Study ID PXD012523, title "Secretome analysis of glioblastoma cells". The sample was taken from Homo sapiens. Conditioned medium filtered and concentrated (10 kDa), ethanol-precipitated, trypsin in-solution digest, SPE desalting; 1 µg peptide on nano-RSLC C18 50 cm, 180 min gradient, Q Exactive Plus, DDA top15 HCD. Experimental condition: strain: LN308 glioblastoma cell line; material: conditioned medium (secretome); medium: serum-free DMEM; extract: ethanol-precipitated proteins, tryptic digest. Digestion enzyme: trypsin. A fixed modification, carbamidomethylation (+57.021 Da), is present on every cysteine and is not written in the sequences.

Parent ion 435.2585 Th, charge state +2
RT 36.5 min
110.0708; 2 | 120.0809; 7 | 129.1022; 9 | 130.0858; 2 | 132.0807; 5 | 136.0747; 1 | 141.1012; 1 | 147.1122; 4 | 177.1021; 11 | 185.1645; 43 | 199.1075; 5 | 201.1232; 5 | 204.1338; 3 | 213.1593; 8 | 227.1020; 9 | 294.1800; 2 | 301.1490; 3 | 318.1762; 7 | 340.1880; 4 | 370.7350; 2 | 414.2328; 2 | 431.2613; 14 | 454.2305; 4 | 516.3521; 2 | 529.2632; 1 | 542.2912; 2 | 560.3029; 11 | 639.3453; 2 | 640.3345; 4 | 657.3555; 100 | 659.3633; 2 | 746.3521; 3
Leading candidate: VIPELNGK (99%)
PTMs: none
Elemental formula: C39H68N10O12
Calculated monoisotopic mass: 868.5018 Da
Precursor error: +0.7 ppm
Intensity explained: 84%
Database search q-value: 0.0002
Source protein: Glyceraldehyde-3-phosphate dehydrogenase (GAPDH, P04406)
Protein's organism: Homo sapiens
Precursor neutral mass: 868.502 Da
Order not fixed by the main ion series: V1-I2
What each peak is: y1-H2O (129.1022) | y1-NH3 (130.0858) | y1 (147.1122) | a2 (185.1645) | internal-PE-CO (199.1075) | y2 (204.1338) | b2 (213.1593) | internal-PE (227.1020) | y3-NH3 (301.1490) | y3 (318.1762) | internal-IPE (340.1880) | y4-NH3 (414.2328) | y4 (431.2613) | internal-PELN (454.2305) | y5-H2O (542.2912) | y5 (560.3029) | y6-H2O (639.3453) | y6-NH3 (640.3345) | y6 (657.3555)